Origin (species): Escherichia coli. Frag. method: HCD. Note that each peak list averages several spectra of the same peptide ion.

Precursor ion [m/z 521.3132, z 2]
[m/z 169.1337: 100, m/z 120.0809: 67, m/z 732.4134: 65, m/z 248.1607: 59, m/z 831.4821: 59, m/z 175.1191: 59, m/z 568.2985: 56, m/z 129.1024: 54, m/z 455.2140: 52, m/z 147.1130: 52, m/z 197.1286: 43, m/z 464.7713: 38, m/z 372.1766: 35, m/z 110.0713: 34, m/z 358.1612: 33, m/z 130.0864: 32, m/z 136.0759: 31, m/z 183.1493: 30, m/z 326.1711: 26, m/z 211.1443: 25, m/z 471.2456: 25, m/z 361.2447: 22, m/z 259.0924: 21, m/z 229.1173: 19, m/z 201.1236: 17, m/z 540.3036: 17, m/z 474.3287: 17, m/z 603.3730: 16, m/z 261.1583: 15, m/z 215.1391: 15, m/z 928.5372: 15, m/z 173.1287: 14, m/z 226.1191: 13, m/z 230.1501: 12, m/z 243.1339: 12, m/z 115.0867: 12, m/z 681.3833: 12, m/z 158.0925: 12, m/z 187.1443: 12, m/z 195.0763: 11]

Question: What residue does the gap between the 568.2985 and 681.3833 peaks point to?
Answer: The match is leucine or isoleucine (L/I): gap 113.0848, residue mass 113.0841.

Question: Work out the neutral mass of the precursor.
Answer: The calculation (m/z − 1.00728) × 2 returns 1040.612 Da.

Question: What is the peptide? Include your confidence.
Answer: {"LPVEELITK": "99%"}

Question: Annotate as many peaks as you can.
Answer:
y(1)	147.1130
y(2)	248.1607
y(3)	361.2447
y(4)	474.3287
y(5)	603.3730
y(6)	732.4134
y(7)	831.4821
y(8)	928.5372
y(8)++	464.7713
b(2)	211.1443
b(5)	568.2985
b(6)	681.3833
y(1)-H2O	129.1024
y(1)-NH3	130.0864
y(2)-H2O	230.1501
a(2)	183.1493
a(5)	540.3036
internal PV-CO	169.1337
internal IT-CO	187.1443
internal PV	197.1286
internal VE-CO	201.1236
internal IT	215.1391
internal VE	229.1173
internal EL	243.1339
internal EE	259.0924
internal PVE	326.1711
internal VEE	358.1612
internal EEL	372.1766
internal PVEE	455.2140
internal VEEL	471.2456

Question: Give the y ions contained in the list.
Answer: y1, y2, y3, y4, y5, y6, y7 and y8.

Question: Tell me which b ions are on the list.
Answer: b2, b5 and b6.

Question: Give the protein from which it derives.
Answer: Superoxide dismutase [Mn] (sodA, P00448), residues 52 to 60.